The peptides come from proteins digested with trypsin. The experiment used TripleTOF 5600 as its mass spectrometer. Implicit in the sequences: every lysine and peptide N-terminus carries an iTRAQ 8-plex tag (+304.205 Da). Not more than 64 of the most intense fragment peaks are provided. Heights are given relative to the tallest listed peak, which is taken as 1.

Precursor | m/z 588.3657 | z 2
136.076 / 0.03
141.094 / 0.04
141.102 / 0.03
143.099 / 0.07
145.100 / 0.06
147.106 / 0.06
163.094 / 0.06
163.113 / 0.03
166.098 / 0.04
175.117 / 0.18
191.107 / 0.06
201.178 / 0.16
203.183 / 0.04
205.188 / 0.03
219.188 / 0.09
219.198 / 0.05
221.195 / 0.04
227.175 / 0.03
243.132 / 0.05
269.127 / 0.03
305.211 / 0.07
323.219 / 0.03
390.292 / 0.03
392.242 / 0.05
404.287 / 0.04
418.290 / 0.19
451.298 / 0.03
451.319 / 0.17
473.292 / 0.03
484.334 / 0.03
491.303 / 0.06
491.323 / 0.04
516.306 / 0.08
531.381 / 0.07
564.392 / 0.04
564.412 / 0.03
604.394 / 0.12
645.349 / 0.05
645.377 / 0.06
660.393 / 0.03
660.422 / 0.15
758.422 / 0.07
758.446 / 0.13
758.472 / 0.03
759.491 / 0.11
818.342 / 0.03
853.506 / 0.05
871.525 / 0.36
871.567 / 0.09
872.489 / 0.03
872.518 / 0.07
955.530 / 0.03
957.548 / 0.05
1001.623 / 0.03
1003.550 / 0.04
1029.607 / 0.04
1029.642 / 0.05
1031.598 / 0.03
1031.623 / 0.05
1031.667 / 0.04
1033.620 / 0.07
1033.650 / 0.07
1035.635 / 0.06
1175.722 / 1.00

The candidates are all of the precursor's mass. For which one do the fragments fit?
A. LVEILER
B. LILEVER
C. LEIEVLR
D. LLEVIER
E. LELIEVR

Option D: LLEVIER. b and y ions matched to peaks: 5 for A, 6 for B, 6 for C, 9 for D and 6 for E.

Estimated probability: 98%
Fragment annotation: y1 = 175.12, tag ion = 305.21, b1 = 418.29, y4 = 516.31, b2 = 531.38, y5 = 645.35, b3 = 660.42, y6 = 758.45, b4 = 759.49, b6 = 1001.62, precursor = 1175.72